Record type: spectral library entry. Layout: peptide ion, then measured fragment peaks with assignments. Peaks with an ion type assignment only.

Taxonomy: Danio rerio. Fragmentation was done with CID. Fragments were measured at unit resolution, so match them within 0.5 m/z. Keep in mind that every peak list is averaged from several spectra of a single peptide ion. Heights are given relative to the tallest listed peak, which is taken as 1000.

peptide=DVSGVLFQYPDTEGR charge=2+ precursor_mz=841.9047
341.0 : 111 <b4-H2O>
458.2 : 161 <b5>
462.2 : 101 <y4>
553.4 : 62 <b6-H2O>
571.2 : 137 <b6>
577.2 : 272 <y5>
613.4 : 56 <y10 2+>
674.4 : 1000 <y6>
675.4 : 284 <y6 isotope>
718.4 : 173 <b7>
735.0 : 124 <y13 2+>
819.4 : 171 <y7-H2O>
828.4 : 141 <b8-H2O>
832.8 : 126 <precursor-H2O 2+>
837.4 : 639 <y7>
838.4 : 130 <y7 isotope>
947.4 : 74 <y8-H2O>
948.4 : 81 <y8-NH3>
965.6 : 133 <y8>
991.4 : 84 <b9-H2O>
992.4 : 96 <b9-NH3>
993.6 : 65 <b9-NH3 isotope>
1009.6 : 486 <b9>
1010.6 : 240 <b9 isotope>
1112.6 : 424 <y9>
1113.4 : 222 <y9 isotope>
1225.6 : 263 <y10>
1226.6 : 220 <y10 isotope>
1451.6 : 58 <b13>
Probability correct: 99%

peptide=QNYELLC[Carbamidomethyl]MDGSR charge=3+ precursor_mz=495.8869
319.0 : 393 <y3>
363.0 : 1000 <y6 2+>
381.0 : 709 <b6 2+>
419.6 : 307 <y7 2+>
434.2 : 776 <y4>
461.0 : 949 <b7 2+>
490.0 : 516 <precursor-H2O 3+>
526.6 : 266 <b8 2+>
565.2 : 975 <y5>
566.2 : 277 <y5 isotope>
648.2 : 718 <b5>
649.2 : 245 <b5 isotope>
656.2 : 113 <b11 2+>
725.2 : 739 <y6>
726.2 : 254 <y6 isotope>
761.2 : 615 <b6>
762.2 : 296 <b6 isotope>
921.4 : 257 <b7>
Probability correct: 99%

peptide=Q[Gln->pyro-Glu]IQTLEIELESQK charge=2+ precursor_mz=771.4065
362.2 : 854 <y3>
363.2 : 171 <y3 isotope>
436.2 : 251 <b4-H2O>
491.2 : 302 <y4>
492.4 : 112 <y4 isotope>
549.4 : 409 <b5-H2O>
567.4 : 208 <b5>
604.4 : 196 <y5>
659.4 : 133 <y11 2+>
696.4 : 340 <b6>
697.4 : 182 <b6 isotope>
733.4 : 331 <y6>
734.4 : 179 <y6 isotope>
762.4 : 1000 <precursor-H2O 2+>
809.4 : 309 <b7>
810.4 : 135 <b7 isotope>
846.6 : 390 <y7>
847.6 : 203 <y7 isotope>
938.4 : 323 <b8>
939.4 : 194 <b8 isotope>
975.6 : 413 <y8>
976.4 : 259 <y8 isotope>
1051.6 : 347 <b9>
1052.6 : 263 <b9 isotope>
1180.6 : 720 <b10>
1181.6 : 429 <b10 isotope>
1267.6 : 108 <b11>
Probability correct: 99%

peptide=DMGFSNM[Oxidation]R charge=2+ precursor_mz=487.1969
303.8 : 167 <b3>
321.8 : 58 <y2>
364.0 : 188 <y6 2+>
429.4 : 179 <y7 2+>
435.8 : 130 <y3>
478.0 : 550 <precursor-H2O 2+>
520.0 : 52 <b5-H2O>
523.0 : 1000 <y4>
524.0 : 249 <y4 isotope>
538.0 : 72 <b5>
670.0 : 197 <y5>
671.0 : 72 <y5 isotope>
727.0 : 960 <y6>
728.0 : 381 <y6 isotope>
Probability correct: 95%

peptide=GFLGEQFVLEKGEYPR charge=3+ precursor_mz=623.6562
177.0 : 64 <a2>
205.0 : 56 <b2>
318.2 : 85 <b3>
375.2 : 48 <b4>
435.2 : 97 <y3>
496.4 : 143 <y8 2+ or b9 2+>
504.2 : 20 <b5>
545.8 : 70 <y9 2+>
556.0 : 594 <y14 3+>
564.4 : 26 <y4>
618.0 : 101 <precursor-H2O 3+>
619.4 : 69 <y10 2+>
621.4 : 55 <y5>
683.4 : 131 <y11 2+>
718.0 : 45 <b13 2+>
748.0 : 167 <y12 2+>
776.6 : 1000 <y13 2+>
833.0 : 633 <y14 2+>
1120.6 : 28 <b10>
Probability correct: 99%